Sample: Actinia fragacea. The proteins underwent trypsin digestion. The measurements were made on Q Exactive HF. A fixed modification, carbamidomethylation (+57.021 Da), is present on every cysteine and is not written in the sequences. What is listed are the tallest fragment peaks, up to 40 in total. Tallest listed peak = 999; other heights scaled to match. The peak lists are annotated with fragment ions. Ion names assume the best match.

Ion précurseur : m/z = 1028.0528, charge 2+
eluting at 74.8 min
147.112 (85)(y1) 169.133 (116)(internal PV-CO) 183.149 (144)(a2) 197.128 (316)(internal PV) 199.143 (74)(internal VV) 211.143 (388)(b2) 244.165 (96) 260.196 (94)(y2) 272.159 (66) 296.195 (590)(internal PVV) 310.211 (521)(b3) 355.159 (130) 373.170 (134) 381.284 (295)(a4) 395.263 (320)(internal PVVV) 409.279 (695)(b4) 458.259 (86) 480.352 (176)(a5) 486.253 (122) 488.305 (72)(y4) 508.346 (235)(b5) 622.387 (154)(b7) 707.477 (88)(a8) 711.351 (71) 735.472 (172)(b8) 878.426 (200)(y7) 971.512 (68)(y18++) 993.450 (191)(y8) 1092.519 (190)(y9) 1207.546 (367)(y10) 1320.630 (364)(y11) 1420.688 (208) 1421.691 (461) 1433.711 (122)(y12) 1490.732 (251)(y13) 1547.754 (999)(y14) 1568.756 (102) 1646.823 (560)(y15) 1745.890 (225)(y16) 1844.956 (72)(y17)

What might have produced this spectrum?
LPVVVGGLLDVDCTEDIIK
ID confidence: near certain
Runners-up: none close

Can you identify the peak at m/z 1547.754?
m/z 1547.754, ion y14, the last 14 residues (GGLLDVDCTEDIIK), charge 1+.

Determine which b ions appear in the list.
b2, b3, b4, b5, b7 and b8.

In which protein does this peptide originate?
Clathrin heavy chain (LOC116303332, A0A6P8IR16, Actinia tenebrosa), residues 813 to 831.

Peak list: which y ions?
y1, y2, y4, y7, y8, y9, y10, y11, y12, y13, y14, y15, y16, y17 and y18.